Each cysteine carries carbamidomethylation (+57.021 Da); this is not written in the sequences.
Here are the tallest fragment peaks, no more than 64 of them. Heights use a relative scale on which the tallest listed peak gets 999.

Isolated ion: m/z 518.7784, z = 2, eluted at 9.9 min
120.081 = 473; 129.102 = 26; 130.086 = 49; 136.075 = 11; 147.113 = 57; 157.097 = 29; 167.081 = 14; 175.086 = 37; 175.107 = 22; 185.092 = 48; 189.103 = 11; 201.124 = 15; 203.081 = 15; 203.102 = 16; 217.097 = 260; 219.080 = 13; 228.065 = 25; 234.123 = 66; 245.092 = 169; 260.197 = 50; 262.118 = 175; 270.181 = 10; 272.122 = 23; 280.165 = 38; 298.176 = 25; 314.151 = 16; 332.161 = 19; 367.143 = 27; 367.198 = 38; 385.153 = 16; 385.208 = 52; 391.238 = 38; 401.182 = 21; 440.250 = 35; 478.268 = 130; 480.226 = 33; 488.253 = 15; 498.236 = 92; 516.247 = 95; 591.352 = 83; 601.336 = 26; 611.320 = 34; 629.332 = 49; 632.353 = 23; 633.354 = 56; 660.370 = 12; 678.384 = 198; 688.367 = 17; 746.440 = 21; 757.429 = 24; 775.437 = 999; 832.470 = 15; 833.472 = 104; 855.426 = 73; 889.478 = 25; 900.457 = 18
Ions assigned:
y1: 147.11
y2: 260.20
y3: 391.24
y4: 478.27
y5: 591.35
y6: 678.38
y7: 775.44
y8: 889.48
b2: 262.12
y1-H2O: 129.10
y1-NH3: 130.09
y6-H2O: 660.37
y7-H2O: 757.43
b2-NH3: 245.09
a2: 234.12
internal PS-CO: 157.10
internal PS-H2O: 167.08
internal PS: 185.09
internal SI: 201.12
internal SM: 219.08
internal PSI-H2O: 280.17
internal PSI: 298.18
internal ISM-H2O: 314.15
internal ISM: 332.16
internal PSIS: 385.21
internal PSISM: 516.25
internal PSISMI: 629.33
immonium F: 120.08
Match: FNPSISMIK
Reliability: almost certain
Formula: C47H77N11O13S | Bond coverage: 8 of 8 | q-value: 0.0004 | Precursor neutral mass: 1035.542 Da | Order not shown by the fragments: none

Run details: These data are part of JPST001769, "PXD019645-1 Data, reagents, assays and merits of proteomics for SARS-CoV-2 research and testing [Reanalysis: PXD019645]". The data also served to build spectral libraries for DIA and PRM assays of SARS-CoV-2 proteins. Enzymatic digestion was performed using trypsin. Source instrument: Orbitrap Fusion Lumos.